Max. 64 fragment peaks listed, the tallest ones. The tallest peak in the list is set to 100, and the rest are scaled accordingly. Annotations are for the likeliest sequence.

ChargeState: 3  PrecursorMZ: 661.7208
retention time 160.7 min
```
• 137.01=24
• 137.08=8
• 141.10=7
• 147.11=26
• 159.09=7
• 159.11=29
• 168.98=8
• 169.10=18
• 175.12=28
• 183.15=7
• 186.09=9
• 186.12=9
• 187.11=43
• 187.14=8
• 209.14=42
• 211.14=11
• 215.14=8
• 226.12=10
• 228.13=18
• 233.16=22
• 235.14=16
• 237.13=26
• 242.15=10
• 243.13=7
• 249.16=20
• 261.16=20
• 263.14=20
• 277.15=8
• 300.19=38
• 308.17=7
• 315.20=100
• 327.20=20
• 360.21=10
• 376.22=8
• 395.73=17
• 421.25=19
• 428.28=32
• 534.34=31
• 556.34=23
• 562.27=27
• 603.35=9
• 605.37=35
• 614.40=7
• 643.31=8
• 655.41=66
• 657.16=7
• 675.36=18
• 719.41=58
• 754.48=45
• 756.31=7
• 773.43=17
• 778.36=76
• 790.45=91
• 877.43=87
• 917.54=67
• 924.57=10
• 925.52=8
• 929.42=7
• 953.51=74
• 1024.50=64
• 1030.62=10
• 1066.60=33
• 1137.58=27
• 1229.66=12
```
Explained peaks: 147.11 is y1 +K, 315.20 is y3 +PA, 428.28 is y4 +L, 556.34 is y5 +Q, 655.41 is y6 +V, 754.48 is y7 +V, 917.54 is y8 +Y, 1030.62 is y9 +I, 308.17 is b3 +HGL, 421.25 is b4 +L, 534.34 is b5 +L, 605.37 is b6 +A, 719.41 is b7 +N, 360.21 is b7(2+), 790.45 is b8 +A, 395.73 is b8(2+), 953.51 is b9 +Y, 1066.60 is b10 +I, 1229.66 is b11 +Y, 925.52 is a9, 141.10 is internal PA-CO, 169.10 is internal PA, 183.15 is internal LP-CO, 186.09 is internal AN, 211.14 is internal LP, 228.13 is internal VQ, 235.14 is internal YV-CO, 242.15 is internal QL, 249.16 is internal YI-CO, 263.14 is internal YV, 277.15 is internal YI, 327.20 is internal VVQ, 376.22 is internal IYV
Candidate: HGLLLANAYIYVVQLPAK (confidence 99%)
Modified residues: none; Formula: C95H151N23O23; Monoisotopic mass: 1982.1353 Da; Precursor mass error: +2.6 ppm; Bond coverage: 14 of 17; Precursor neutral mass: 1982.141 Da; Order taken from the database: H1-L3, P16-A17

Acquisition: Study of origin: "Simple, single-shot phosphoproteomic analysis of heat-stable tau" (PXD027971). Species in the dataset: Macaca mulatta and Rattus norvegicus. The study develops an antibody-free, single-shot LC-MS/MS method to profile phosphorylation across the whole heat-stable tau protein, first in young versus aged rat frontal cortex and then in rhesus macaque prefrontal cortex. Macaques of different ages, young (<18 years) and aged (>18 years), including an aged animal with known low tau phosphorylation, were analysed. Each sample was run as total lysate and after TiO2 phosphopeptide enrichment, using either DTT or TCEP reduction. Sample conditions: material: dorsolateral prefrontal cortex; time: 25.3 years of age; age group: aged; extract: heat-stable fraction, total lysate (unenriched). Proteolysis was carried out with trypsin. Tandem mass spectra were obtained on Q Exactive.